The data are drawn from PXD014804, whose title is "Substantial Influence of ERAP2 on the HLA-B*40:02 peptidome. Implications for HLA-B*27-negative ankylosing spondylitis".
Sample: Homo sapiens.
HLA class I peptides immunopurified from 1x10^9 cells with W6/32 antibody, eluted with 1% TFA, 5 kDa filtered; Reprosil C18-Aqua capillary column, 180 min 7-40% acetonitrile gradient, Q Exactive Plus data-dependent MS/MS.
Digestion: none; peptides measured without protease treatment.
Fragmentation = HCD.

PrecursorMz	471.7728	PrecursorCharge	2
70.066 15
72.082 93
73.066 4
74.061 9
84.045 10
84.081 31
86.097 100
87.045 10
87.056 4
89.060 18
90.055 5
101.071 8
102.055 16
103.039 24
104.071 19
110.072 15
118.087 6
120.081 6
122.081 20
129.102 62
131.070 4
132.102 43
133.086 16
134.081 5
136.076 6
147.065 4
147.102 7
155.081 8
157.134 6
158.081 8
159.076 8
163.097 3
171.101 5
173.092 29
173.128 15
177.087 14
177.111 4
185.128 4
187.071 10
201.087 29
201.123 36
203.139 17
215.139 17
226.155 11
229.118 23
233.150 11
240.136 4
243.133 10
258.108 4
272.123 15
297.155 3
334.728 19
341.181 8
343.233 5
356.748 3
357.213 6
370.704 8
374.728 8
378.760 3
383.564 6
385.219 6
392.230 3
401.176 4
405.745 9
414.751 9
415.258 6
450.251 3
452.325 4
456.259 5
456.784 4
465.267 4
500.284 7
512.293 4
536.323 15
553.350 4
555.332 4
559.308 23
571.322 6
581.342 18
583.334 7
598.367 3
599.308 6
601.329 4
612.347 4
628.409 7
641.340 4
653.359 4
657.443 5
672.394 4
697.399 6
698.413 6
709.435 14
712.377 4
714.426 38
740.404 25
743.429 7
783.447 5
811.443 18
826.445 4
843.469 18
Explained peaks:
mz,ion
72.082,immonium V
84.045,immonium E-18
86.097,immonium L/I
101.071,immonium Q
102.055,immonium E
132.102,y1
185.128,y2-18
201.123,a2
203.139,y2
229.118,b2
370.704,b7^2
456.259,b4
612.347,b6
697.399,y7-17
714.426,y7
740.404,b7
783.447,a8
811.443,b8
826.445,y8-17
843.469,y8
Potential peptides:
- VEARVGQAL (firm)
Theoretical neutral mass: 941.5294 Da | Error: +1.7 ppm | Bonds covered: 6 of 8 | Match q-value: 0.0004 | Stretches of unproven order: A3-R4, V5-G6